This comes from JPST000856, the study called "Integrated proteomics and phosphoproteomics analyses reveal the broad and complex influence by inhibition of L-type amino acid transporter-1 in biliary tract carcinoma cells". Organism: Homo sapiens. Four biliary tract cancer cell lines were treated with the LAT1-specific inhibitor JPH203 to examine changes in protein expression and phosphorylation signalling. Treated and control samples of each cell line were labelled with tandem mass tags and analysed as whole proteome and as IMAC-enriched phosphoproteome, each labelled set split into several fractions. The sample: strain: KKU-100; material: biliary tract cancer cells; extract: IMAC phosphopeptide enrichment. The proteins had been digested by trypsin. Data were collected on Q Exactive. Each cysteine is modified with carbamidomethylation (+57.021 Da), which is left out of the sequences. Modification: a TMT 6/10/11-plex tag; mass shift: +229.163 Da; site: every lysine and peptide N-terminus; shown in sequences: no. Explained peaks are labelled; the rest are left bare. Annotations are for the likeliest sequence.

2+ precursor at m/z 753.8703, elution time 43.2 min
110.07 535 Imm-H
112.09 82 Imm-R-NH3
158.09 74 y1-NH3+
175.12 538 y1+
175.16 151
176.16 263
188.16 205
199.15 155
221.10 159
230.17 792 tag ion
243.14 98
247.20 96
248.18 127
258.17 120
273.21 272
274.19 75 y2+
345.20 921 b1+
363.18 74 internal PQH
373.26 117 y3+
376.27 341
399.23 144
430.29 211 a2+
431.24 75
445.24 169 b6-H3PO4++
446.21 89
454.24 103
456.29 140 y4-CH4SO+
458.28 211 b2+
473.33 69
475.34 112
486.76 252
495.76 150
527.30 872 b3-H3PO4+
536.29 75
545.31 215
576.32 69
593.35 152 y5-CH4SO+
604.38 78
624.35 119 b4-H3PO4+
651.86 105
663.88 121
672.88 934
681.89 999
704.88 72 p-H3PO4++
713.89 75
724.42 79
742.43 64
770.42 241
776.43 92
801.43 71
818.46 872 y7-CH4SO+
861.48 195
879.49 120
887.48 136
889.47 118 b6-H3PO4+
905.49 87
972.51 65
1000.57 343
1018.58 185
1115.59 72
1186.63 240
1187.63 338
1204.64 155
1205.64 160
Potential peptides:
  DLS[Phospho]PQHM[Oxidation]VVR - almost certain
Chemical formula: C58[13C]4H105N17[15N]O21PS
Error: -0.3 ppm
Intensity explained: 43%
Backbone bonds with an ion: 5 of 9
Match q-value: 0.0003
Organism: Homo sapiens
Residues whose order the peaks leave open: S3-M7